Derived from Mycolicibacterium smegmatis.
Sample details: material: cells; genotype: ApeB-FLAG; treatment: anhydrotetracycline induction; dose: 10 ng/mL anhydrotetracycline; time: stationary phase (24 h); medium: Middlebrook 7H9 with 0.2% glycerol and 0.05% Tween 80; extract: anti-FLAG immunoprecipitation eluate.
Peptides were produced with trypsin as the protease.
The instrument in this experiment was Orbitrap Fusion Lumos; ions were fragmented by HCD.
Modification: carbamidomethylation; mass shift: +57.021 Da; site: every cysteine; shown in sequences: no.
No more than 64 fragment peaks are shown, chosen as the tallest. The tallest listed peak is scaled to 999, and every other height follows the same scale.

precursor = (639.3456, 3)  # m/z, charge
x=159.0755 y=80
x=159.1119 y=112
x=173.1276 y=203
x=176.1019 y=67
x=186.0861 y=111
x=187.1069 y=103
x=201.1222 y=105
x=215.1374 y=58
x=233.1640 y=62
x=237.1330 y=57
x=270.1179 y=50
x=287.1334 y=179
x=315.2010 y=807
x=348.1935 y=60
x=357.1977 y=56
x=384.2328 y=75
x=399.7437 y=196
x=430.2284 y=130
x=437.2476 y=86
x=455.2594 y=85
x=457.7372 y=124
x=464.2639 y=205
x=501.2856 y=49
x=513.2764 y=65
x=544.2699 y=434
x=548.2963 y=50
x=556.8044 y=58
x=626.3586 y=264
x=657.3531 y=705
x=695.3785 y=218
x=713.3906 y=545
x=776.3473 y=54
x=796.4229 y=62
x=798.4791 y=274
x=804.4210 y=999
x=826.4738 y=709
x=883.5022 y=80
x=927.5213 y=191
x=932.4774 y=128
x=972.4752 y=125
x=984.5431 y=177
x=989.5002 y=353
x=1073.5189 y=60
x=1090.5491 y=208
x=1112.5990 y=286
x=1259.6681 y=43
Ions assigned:
- 315.2010: y3 +PAK
- 430.2284: y4 +D
- 544.2699: y5 +N
- 657.3531: y6 +L
- 804.4210: y7 +F
- 932.4774: y8 +Q
- 989.5002: y9 +G
- 1090.5491: y10 +T
- 384.2328: b3 +INR
- 626.3586: b5 +IE
- 713.3906: b6 +S
- 357.1977: b6^2
- 826.4738: b7 +I
- 927.5213: b8 +T
- 464.2639: b8^2
- 984.5431: b9 +G
- 1112.5990: b10 +Q
- 556.8044: b10^2
- 1259.6681: b11 +F
- 201.1222: y2-NH3
- 457.7372: y8-H2O^2
- 972.4752: y9-NH3
- 1073.5189: y10-NH3
- 695.3785: b6-H2O
- 348.1935: b6-H2O^2
- 455.2594: b8-H2O^2
- 548.2963: b10-NH3^2
- 798.4791: a7
- 159.0755: internal-TG
- 186.0861: internal-GQ
- 215.1374: internal-IT
- 287.1334: internal-TGQ
- 513.2764: internal-NRIE
Peptide matches: {"INRIESITGQFLNDPAK": "confident, 99%"}
Mods: none
Calculated monoisotopic mass: 1915.0163 Da
Precursor error: -0.7 ppm
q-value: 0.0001
Order taken from the database: I1-R3, I4-E5, P15-K17